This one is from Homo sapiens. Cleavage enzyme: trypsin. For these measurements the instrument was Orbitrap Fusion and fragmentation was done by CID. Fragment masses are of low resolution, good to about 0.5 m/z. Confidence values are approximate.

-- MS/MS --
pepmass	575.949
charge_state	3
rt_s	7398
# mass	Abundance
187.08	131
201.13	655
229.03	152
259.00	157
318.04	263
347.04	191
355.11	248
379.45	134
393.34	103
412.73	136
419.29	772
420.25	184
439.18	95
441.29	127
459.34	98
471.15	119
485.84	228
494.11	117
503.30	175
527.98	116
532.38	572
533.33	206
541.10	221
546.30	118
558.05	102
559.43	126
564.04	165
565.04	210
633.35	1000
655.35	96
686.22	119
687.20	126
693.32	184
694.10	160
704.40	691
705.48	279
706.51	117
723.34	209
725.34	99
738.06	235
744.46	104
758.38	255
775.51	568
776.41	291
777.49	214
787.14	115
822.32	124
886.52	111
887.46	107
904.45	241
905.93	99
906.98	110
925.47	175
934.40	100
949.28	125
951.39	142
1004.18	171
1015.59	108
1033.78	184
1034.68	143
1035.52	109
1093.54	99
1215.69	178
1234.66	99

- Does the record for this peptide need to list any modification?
  No.

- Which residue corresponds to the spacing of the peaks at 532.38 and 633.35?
  The distance between the peaks is 100.97, which fits the residue mass of threonine (T), 101.05.

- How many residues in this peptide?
  It contains 15 residues.

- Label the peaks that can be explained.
  419.29  y3
532.38  y4
633.35  y5
704.40  y6
775.51  y7
904.45  y8
693.32  b6
822.32  b7
951.39  b8
1093.54  b10
886.52  y8-18
1015.59  y9-18
546.30  b5-18
201.13  a2
420.25  y3 isotope
533.33  y4 isotope
705.48  y6 isotope

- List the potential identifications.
  DLYTAEEEAATLFPR
Assignment confidence: 99%
Other candidates: n/a

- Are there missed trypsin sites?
  Count: 0.

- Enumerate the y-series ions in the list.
  y3, y4, y5, y6, y7 and y8.